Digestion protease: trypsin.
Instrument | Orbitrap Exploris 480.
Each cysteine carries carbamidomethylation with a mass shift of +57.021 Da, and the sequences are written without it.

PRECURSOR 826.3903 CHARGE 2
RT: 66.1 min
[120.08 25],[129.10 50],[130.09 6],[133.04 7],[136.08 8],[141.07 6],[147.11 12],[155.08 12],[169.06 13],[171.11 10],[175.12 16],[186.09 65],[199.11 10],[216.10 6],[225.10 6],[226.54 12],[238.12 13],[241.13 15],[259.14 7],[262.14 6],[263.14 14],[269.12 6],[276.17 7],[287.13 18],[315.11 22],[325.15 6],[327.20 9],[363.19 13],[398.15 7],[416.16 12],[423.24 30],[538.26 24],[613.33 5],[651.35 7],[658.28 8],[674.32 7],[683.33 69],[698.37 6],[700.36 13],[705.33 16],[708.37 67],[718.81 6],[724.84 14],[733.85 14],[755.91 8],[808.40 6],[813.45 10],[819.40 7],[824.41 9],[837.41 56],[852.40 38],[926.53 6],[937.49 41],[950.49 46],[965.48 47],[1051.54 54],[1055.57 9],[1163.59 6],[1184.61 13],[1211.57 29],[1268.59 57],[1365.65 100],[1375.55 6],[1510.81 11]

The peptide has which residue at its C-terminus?
Arginine, i.e. R.

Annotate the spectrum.
y1 +R at 175.12 | y2 +T at 276.17 | y3 +F at 423.24 | y4 +D at 538.26 | y5 +I at 651.35 | y6 +G at 708.37 | y7 +E at 837.41 | y8 +L at 950.49 | y9 +T at 1051.54 | y10 +C at 1211.57 | y11 +G at 1268.59 | y12 +P at 1365.65 | y12²⁺ at 683.33 | y13²⁺ +T at 733.85 | b2 +AN at 186.09 | b3 +T at 287.13 | y7-H2O at 819.40 | y12-H2O²⁺ at 674.32 | y13-H2O²⁺ at 724.84 | b2-NH3 at 169.06 | b3-H2O at 269.12 | a3 at 259.14 | int PG at 155.08 | int GI at 171.11 | int TP at 199.11 | int NT at 216.10 | int PGC at 315.11 | int TPGC at 416.16 | int PGCTLE at 658.28 | imm. F at 120.08 | imm. C(cam) at 133.04

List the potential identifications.
#1 ANTPGCTLEGIDFTR, 99%
Likely co-fragmented peptide: TRFENGFIPTKEEIISHITDK [z=3] - y1 at 147.11 | y2 at 262.14 | y3 at 363.19 | y5 at 613.33 | y6 at 700.36 | b6 at 705.33 | y7 at 813.45 | b7 at 852.40 | y8 at 926.53 | b8 at 965.48 | y9 at 1055.57 | b10 at 1163.59 | y10 at 1184.61 | y13 at 1510.81